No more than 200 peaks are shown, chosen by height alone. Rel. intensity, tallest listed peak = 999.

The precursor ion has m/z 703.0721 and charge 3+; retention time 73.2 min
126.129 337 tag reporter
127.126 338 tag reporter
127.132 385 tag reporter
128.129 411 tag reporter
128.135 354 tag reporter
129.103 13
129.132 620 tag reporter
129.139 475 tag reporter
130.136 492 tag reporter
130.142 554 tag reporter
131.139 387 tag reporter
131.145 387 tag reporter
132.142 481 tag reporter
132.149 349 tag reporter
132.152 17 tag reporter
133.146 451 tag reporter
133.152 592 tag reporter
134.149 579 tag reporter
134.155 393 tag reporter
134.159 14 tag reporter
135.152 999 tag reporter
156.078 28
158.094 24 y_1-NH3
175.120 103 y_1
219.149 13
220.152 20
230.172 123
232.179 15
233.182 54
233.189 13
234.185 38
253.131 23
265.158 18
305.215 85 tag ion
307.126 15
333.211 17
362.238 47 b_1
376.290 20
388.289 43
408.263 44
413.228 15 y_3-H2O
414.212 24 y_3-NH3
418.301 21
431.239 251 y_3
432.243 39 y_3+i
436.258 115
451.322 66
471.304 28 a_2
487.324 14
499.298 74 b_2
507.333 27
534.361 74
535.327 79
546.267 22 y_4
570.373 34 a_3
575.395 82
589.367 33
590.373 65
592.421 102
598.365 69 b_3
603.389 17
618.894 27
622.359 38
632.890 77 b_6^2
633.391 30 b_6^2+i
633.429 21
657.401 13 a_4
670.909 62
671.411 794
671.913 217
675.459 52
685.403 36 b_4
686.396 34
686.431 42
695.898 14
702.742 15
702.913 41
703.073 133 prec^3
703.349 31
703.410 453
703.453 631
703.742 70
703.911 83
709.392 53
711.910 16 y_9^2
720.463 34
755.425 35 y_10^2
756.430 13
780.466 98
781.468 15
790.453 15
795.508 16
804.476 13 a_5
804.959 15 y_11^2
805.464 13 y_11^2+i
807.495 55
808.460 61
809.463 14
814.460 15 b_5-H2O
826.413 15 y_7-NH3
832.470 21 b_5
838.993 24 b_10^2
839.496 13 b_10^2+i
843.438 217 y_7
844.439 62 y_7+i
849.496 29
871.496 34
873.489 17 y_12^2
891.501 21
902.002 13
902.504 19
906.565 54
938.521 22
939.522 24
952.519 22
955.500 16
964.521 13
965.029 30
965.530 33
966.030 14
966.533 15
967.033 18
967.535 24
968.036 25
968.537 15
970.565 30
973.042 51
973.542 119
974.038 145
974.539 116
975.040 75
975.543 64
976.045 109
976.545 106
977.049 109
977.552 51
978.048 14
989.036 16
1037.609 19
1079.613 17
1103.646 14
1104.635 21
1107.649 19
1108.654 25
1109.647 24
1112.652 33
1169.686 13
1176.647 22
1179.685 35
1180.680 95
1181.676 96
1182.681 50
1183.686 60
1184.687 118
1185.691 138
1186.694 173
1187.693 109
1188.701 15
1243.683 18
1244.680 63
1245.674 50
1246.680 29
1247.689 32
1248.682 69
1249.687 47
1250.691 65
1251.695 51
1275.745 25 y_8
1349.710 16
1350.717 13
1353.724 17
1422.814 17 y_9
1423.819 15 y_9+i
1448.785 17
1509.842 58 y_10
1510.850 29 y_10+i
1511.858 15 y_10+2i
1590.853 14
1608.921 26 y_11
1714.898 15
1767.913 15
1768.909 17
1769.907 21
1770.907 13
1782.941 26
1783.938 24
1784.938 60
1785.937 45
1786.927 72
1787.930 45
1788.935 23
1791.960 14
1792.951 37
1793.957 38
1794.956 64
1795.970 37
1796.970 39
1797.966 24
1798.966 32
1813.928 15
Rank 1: [TMTpro]-GHVSFK[TMTpro]PSLDQQR (0.99)
Mods: a TMTpro tag on the N-terminus and a TMTpro tag on K6
Calculated monoisotopic mass: 2106.1831 Da
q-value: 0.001
From protein: Inter-alpha-trypsin inhibitor heavy chain H3 (Itih3, Q61704)
Taxon: Mus musculus

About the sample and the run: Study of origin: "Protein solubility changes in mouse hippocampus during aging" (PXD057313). Species sampled: Mus musculus. Sample details: run type: fraction series; material: hippocampus; fraction: 13. Digested with trypsin. Acquisition: HCD on Orbitrap Exploris 480.